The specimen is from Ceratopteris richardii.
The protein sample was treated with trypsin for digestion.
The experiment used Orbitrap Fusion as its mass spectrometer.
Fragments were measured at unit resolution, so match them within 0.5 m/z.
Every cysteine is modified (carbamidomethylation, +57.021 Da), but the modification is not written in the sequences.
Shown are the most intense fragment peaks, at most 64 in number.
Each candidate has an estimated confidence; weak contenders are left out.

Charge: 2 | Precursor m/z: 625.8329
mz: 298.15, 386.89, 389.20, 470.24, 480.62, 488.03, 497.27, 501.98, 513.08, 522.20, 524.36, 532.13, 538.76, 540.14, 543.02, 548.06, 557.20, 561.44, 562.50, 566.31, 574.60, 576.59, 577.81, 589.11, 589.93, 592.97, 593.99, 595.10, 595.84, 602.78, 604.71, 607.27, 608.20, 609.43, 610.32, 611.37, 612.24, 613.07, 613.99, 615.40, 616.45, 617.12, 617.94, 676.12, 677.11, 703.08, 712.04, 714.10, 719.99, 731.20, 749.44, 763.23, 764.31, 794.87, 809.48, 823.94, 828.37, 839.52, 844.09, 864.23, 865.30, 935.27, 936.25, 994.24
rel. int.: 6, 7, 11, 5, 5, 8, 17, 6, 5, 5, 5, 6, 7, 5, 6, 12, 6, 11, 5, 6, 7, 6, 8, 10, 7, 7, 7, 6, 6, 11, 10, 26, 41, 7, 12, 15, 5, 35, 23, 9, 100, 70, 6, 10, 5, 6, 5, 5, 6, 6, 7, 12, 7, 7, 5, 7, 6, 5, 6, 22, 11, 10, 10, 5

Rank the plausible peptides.
DSIATSSSITLR
Certainty: confident, 99%

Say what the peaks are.
b4 at 386.89, y3 at 389.20, b5 at 488.03, y5 at 589.11, p-18^2 at 616.45, y6 at 676.12, y6 iso1 at 677.11, b8-18 at 731.20, y7 at 763.23, y7 iso1 at 764.31, b9-18 at 844.09, y8 at 864.23, y8 iso1 at 865.30, y9 at 935.27

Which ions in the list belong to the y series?
y3, y5, y6, y7, y8 and y9.

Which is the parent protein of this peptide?
sulfate adenylyltransferase (KP509_10G025900, A0A8T2TZL9), residues 168 to 179.

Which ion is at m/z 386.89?
Ion b4 is the peak at m/z 386.89: the first 4 residues (DSIA), charge 1+.